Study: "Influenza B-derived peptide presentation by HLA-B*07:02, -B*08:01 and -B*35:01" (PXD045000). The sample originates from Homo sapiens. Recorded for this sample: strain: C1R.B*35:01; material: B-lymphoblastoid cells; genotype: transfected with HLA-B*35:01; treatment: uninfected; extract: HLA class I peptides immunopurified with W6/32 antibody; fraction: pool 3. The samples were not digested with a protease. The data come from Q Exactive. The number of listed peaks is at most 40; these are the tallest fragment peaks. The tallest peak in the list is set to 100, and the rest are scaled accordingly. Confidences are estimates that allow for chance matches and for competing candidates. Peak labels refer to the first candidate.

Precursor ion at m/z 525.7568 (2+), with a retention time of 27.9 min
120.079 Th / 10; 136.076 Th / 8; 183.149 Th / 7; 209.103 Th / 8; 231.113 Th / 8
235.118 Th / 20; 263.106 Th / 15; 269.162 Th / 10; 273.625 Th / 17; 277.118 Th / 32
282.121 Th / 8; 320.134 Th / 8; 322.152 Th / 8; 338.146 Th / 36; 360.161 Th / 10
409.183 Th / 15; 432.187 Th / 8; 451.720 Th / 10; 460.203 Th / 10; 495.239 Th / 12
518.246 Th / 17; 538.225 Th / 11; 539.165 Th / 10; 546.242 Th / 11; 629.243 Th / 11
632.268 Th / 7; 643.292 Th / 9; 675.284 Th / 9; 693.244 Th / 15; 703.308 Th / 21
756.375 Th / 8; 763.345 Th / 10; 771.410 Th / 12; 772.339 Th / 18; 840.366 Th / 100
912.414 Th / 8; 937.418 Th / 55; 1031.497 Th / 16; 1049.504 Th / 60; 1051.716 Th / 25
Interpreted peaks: 432.19 (y3); 632.27 (y5); 703.31 (y6); 840.37 (y7); 937.42 (y8); 756.38 (b7); 277.12 (y2-H2O); 460.20 (y8-H2O++); 183.15 (a2); 320.13 (internal-HAE-H2O); 338.15 (internal-HAE); 409.18 (internal-HAEA); 643.29 (internal-PHAEAH); 120.08 (imm(F))
Call: LPHAEAHEF
Probability: 99%
Mods: none
Monoisotopic mass: 1049.4930 Da
Mass error: +5.7 ppm
Explained intensity: 47%
Cleavages seen: 6 of 8
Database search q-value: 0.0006
Protein match: Nonsense-mediated mRNA decay factor SMG8 (SMG8, Q8ND04)
Location: 180-188
Taxon: Homo sapiens